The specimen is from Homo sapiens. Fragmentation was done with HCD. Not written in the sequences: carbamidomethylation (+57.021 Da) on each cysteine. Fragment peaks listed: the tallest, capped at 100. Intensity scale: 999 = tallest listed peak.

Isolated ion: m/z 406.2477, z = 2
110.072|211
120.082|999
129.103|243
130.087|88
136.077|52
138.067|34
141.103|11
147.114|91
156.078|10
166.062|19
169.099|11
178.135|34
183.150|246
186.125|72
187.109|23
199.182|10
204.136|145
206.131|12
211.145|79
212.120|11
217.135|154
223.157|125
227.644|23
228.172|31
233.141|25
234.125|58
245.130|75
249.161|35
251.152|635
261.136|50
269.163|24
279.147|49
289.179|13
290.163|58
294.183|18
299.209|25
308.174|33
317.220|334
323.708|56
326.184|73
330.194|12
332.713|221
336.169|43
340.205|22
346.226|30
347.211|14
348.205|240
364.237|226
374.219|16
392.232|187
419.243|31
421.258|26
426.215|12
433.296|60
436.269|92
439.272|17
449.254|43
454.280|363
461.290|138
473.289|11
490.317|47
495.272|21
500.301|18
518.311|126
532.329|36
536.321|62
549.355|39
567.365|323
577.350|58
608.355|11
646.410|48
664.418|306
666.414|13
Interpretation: FPLHLGK
Conf.: high
PTMs: none
Elemental formula: C40H62N10O8
Calculated monoisotopic mass: 810.4752 Da
Explained intensity: 79%
Bonds covered: 6 of 6
Protein's organism: Homo sapiens
Neutral mass: 810.481 Da
Labelled peaks: H immonium (110.072), F immonium (120.082), y1-H2O (129.103), y1-NH3 (130.087), y1 (147.114), internal PL-CO (183.150), y2-H2O (186.125), y2-NH3 (187.109), y2 (204.136), internal PL (211.145), a2 (217.135), internal LH-CO (223.157), y4^2+ (227.644), b2 (245.130), internal LH (251.152), y3-H2O (299.209), internal HLG (308.174), y3 (317.220), y6^2+ (332.713), b3-H2O (340.205), internal PLH (348.205), internal LHL (364.237), internal LHLG (421.258), y4-H2O (436.269), y4 (454.280), internal PLHL (461.290), b4 (495.272), internal PLHLG (518.311), y5 (567.365), b5 (608.355), y6 (664.418)